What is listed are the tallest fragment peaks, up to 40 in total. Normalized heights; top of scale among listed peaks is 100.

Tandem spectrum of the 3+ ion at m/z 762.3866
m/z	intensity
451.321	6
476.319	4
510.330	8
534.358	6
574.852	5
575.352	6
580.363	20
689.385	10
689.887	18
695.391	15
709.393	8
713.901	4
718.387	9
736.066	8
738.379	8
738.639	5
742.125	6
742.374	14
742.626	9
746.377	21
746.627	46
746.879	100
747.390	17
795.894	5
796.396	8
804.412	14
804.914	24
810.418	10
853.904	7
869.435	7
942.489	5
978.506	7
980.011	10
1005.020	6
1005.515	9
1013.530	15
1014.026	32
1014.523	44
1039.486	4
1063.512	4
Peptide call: [+304.2071]-NK[+304.2071]VS[+79.9663]ENDDDEK[+304.2071], probability 99%
Elemental formula: C74[13C]21H157N18[15N]6O37P
Monoisotopic mass: 2284.1406 Da
Error: -1.1 ppm
Bonds covered: 5 of 10
Source protein: Translocon component PTEX150 (PF3D7_1436300, Q8ILA1)
Location: 957-967
Organism: Plasmodium falciparum
Peak annotations: y_1 451.321, y_2 580.363, y_3 695.391, y_4 810.418, y_6 1039.486, b_7++ 738.379, b_8++ 795.894, b_4-H3PO4++ 510.330, b_5-H3PO4++ 574.852, b_7-H3PO4++ 689.385, b_9-H3PO4++ 804.412, b_5-H3PO4++ M+1 575.352, b_8++ M+1 796.396, b_9-H3PO4++ M+1 804.914

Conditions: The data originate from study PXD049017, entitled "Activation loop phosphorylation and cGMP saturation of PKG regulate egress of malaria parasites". Sample species: Plasmodium falciparum 3D7. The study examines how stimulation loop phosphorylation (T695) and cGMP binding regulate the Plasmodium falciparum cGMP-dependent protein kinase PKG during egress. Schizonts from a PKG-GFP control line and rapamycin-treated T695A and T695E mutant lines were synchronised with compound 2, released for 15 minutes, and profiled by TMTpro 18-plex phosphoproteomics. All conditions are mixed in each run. Conditions of this sample: strain: 3D7; material: schizonts; treatment: compound 2 for 2 h then washout for 15 min; extract: phosphopeptides (SMOAC TiO2 and Fe-NTA), high pH reversed-phase fraction; tmt mix: PKG-GFP control, pkg T695A and pkg T695E lines (rapamycin treated), 3 biological x 2 technical replicates; fraction: 4. The proteins had been digested by trypsin. Mass spectrometer Orbitrap Eclipse, fragmentation CID.